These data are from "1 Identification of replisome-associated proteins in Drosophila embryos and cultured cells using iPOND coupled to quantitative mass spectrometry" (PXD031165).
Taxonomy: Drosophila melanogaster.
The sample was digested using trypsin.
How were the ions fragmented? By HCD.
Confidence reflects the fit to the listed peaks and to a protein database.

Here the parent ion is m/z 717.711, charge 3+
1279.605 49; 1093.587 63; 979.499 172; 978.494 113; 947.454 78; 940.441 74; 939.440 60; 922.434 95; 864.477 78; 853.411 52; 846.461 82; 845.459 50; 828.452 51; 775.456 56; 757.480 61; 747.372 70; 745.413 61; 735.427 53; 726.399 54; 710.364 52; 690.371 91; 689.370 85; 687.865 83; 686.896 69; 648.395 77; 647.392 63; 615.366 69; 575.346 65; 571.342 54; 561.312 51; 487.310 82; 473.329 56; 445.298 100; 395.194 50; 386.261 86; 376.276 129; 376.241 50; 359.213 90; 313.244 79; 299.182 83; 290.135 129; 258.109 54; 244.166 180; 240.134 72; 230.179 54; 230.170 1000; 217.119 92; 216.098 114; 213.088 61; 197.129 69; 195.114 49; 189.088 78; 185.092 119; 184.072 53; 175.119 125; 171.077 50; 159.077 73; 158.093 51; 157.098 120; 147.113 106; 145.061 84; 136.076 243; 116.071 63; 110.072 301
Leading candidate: EK[TMT6plex]QETSQIDESK[TMT6plex]PSS - probable
PTMs: a TMT 6/10/11-plex tag on K2 and a TMT 6/10/11-plex tag on K12 | Formula: C84[13C]8H153N21[15N]2O35 | Matched intensity: 26% | Backbone bonds with an ion: 6 of 14 | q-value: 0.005 | Stretches of unproven order: E1-K2, E4-T5, S6-I8, D9-S11, P13-S15
Labelled peaks: y3 = 290.135, y4 = 647.392, y7 = 978.494, b2 = 487.310, b3 = 615.366, b5 = 845.459, b3-H2O^2 = 299.182, b4-H2O = 726.399, intact tag = 230.170